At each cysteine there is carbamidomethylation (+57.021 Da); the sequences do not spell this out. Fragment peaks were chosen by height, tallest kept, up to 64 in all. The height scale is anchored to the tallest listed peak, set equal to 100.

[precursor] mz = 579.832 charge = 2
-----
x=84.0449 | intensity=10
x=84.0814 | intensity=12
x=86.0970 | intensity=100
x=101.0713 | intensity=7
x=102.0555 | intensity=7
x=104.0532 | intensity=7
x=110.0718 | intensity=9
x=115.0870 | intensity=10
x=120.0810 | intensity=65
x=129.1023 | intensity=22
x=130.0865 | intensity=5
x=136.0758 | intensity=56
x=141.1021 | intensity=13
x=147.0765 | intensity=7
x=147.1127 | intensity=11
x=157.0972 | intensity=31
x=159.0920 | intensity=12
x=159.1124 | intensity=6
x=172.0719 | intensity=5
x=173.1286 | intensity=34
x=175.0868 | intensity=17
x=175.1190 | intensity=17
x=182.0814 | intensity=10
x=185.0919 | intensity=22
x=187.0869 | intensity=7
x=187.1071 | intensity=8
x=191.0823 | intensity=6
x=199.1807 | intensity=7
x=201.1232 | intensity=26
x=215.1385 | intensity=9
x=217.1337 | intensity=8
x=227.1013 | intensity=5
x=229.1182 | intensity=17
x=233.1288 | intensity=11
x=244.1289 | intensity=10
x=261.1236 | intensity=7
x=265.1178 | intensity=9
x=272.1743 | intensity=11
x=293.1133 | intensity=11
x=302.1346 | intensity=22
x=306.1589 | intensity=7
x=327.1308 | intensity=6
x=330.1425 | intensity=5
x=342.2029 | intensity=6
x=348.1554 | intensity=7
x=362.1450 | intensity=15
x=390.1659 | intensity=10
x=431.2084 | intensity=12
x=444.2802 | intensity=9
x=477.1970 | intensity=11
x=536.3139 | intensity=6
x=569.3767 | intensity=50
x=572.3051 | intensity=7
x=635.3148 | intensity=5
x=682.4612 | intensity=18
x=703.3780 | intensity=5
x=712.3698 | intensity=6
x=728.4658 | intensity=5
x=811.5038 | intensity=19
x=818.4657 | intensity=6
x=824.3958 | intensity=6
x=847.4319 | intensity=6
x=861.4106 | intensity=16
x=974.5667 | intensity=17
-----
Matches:
* SPYELPLAIR (near certain, 99%)
Monoisotopic mass: 1157.6445 Da
Matched intensity: 42%
Bond coverage: 6 of 9
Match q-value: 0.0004
Source protein: Gamma-glutamyltransferase (NEMVEDRAFT_v1g189103, A7SF26)
Residues: 532-541
Interpreted peaks:
84.04  immonium E-H2O
86.10  immonium L/I
102.06  immonium E
136.08  immonium Y
157.10  a2
175.12  y1
185.09  b2
330.14  b3-H2O
348.16  b3
390.17  PYE internal
477.20  b4
536.31  y9++
569.38  y5
682.46  y6
811.50  y7
974.57  y8

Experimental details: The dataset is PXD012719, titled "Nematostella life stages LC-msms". Sample origin: Nematostella vectensis. Peptides were generated by digestion with trypsin. Acquired on Q Exactive with HCD.